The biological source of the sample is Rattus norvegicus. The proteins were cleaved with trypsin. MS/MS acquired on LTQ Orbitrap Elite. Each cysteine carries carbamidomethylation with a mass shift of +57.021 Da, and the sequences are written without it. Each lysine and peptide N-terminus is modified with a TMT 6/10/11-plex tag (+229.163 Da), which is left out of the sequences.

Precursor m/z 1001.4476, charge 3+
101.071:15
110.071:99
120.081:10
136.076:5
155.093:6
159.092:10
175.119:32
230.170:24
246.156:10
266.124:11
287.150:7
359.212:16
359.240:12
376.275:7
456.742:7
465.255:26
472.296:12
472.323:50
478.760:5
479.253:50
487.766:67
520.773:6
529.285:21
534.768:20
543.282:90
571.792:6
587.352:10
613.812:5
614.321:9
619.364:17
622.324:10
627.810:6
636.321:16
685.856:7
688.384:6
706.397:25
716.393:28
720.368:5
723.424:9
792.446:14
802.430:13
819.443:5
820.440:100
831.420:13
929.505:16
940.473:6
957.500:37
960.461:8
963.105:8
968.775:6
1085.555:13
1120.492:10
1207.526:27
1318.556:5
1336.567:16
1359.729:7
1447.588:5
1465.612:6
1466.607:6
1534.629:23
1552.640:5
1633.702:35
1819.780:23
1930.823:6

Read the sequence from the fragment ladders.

Precursor m/z 1001.4476, charge 3+, neutral mass 3001.321 Da.

y ions in order from the C-terminus, measured from water plus a proton (19.018):
y1 175.119: +156.101 = R
y2 246.156: +71.037 = A
y3 359.240: +113.084 = L/I
y4 472.323: +113.083 = L/I
y5 587.352: +115.029 = D
y6 716.393: +129.041 = E
y7 831.420: +115.027 = D
y8 960.461: +129.041 = E
y9 1120.492: +160.031 = C(+57.02)
y10 1207.526: +87.034 = S
y11 1336.567: +129.041 = E
y12 1465.612: +129.045 = E
From the last y ion to the intact peptide (MH+): 1536.72 = residues not identified by this step

The b ladder begins at 1.007 (a proton) and is read from the N-terminus:
b1 359.212: +358.205 = E with the terminal +229.16
b2 472.296: +113.084 = L/I
b3 619.364: +147.068 = F
b4 706.397: +87.033 = S
b5 820.440: +114.043 = N
b6 957.500: +137.060 = H
b7 1085.555: +128.055 = Q

Across the two ladders, b 1085.555 to the complement of y 1465.612: 452.17 = residues not identified by this step

What the steps support is ELFSNHQ<gap 452.17>EESCEDEDLLAR; they leave the rest open. L is written for L/I.

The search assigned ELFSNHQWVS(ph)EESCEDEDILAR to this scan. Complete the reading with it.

- WVS(ph): calculated 452.146, observed 452.17
Whole peptide: calculated 3001.300 Da, measured 3001.321.

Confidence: 0.99
Peak assignments:
101.071 → Imm-Q
110.071 → Imm-H
120.081 → Imm-F
159.092 → Imm-W
175.119 → y(1)
230.170 → whole tag
246.156 → y(2)
266.124 → HQ internal
359.212 → b(1)
359.240 → y(3)
472.296 → b(2)
472.323 → y(4)
479.253 → b(6)++
534.768 → b(7)-NH3++
543.282 → b(7)++
587.352 → y(5)
619.364 → b(3)
627.810 → b(8)-NH3++
636.321 → b(8)++
685.856 → b(9)++
688.384 → b(4)-H2O
706.397 → b(4)
716.393 → y(6)
720.368 → b(10)-H3PO4++
792.446 → a(5)
802.430 → b(5)-H2O
820.440 → b(5)
831.420 → y(7)
929.505 → a(6)
940.473 → b(6)-NH3
957.500 → b(6)
960.461 → y(8)
968.775 → prec-H3PO4+++
1085.555 → b(7)
1120.492 → y(9)
1207.526 → y(10)
1318.556 → y(11)-H2O
1336.567 → y(11)
1447.588 → y(12)-H2O
1465.612 → y(12)
1466.607 → y(12) iso1
1534.629 → y(13)-H3PO4
1633.702 → y(14)-H3PO4
1819.780 → y(15)-H3PO4